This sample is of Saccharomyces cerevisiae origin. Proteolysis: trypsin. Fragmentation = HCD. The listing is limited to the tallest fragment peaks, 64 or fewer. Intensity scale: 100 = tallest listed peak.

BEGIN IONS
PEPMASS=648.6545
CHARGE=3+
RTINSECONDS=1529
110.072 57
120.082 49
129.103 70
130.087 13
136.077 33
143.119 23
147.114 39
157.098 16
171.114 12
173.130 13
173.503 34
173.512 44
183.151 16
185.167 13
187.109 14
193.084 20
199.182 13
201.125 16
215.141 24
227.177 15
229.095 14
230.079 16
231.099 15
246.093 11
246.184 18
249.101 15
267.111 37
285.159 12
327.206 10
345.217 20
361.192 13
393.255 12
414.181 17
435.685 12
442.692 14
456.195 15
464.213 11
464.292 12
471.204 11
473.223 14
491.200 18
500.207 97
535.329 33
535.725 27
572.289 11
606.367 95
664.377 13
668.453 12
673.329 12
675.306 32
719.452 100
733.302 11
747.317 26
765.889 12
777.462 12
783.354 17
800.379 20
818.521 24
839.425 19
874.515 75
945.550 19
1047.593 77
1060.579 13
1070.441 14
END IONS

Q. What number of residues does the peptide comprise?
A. Its length is 17 residues.

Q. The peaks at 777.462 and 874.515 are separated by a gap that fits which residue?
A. Gap: 97.053 | Match: proline (P) | Residue mass: 97.053

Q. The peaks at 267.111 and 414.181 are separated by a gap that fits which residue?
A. Taking the difference yields 147.070, in agreement with phenylalanine (F), residue mass 147.068.

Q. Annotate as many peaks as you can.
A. 110.07 imm. H, 120.08 imm. F, 129.10 y1-18, 130.09 y1-17, 147.11 y1, 173.13 int LS-28, 187.11 int SV, 201.13 int LS, 215.14 y4-17(2+), 246.18 y2, 249.10 b2-18, 267.11 b2, 414.18 b3, 442.69 b7(2+), 471.20 int FADH, 491.20 b8-18(2+), 500.21 b8(2+), 535.73 b9(2+), 664.38 y6, 675.31 b12-18(2+), 747.32 b6, 765.89 y14(2+), 777.46 y7, 839.43 y15(2+), 874.52 y8, 945.55 y9, 1060.58 y10, 1070.44 b9

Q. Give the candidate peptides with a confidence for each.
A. [Acetyl]-SHFFADHDAPLSMLSVK - very high, 99%

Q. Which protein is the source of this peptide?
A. Probable dipeptidyl peptidase 3 (YOL057W, Q08225), residues 2 to 18.